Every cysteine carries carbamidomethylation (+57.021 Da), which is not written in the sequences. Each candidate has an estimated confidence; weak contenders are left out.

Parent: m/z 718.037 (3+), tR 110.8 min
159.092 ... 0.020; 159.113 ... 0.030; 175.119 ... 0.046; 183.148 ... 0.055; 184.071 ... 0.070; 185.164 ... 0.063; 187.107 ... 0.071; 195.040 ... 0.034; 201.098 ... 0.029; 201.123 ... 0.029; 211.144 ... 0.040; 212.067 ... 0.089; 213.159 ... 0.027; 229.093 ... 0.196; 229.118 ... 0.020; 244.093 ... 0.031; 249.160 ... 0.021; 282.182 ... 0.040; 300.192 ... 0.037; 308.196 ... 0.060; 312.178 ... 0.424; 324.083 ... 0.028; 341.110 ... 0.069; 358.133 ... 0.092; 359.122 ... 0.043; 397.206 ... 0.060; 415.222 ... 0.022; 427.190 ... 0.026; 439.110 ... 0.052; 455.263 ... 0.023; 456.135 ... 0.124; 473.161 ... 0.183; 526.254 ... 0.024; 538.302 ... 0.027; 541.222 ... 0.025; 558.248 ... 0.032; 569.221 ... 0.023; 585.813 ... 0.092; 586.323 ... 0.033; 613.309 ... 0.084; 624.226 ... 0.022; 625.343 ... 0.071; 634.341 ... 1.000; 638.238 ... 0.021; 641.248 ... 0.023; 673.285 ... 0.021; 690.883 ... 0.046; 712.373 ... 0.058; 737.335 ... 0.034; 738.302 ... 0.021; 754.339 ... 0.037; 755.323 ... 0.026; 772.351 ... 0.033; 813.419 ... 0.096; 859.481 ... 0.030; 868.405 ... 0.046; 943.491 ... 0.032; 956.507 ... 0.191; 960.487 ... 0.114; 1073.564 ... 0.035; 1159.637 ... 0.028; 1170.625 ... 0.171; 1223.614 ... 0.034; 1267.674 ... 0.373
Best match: NNEDISVIPPLFTVSVDHR
How sure: near certain, 99%
Mods: none; Calculated monoisotopic mass: 2151.0960 Da; Intensity explained: 82%; Bonds covered: 14 of 18; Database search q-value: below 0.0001; Stretches of unproven order: I5-S6, S15-D17
Explained peaks: int(SV-CO) at 159.113; y1 at 175.119; int(IP-CO) at 183.148; int(VI-CO) at 185.164; int(SV) at 187.107; a2 at 201.098; int(IS) at 201.123; int(IP) at 211.144; b2-NH3 at 212.067; int(VI) at 213.159; b2 at 229.093; int(DI) at 229.118; int(NE) at 244.093; int(ISV-H2O) at 282.182; int(ISV) at 300.192; int(IPP) at 308.196; y2 at 312.178; b3-NH3 at 341.110; b3 at 358.133; int(NED) at 359.122; int(PPLF) at 455.263; b4-NH3 at 456.135; b4 at 473.161; b5-NH3 at 569.221; y10++ at 585.813; y5 at 613.309; y11-H2O++ at 625.343; y11++ at 634.341; b6 at 673.285; y12++ at 690.883; y6 at 712.373; b7-H2O at 754.339; b7-NH3 at 755.323; b7 at 772.351; y7 at 813.419; b8-NH3 at 868.405; y8 at 960.487; y9 at 1073.564; y10 at 1170.625; y11 at 1267.674

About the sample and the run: The sample was obtained from Cricetulus griseus. Experimental condition: strain: CHO-K1 (monoclonal antibody producing); material: cells; medium: SFM-II; treatment: 37 °C (no shift). Peptides were produced with trypsin as the protease. The peptide ions were fragmented by HCD; the mass spectrometer was Orbitrap Eclipse.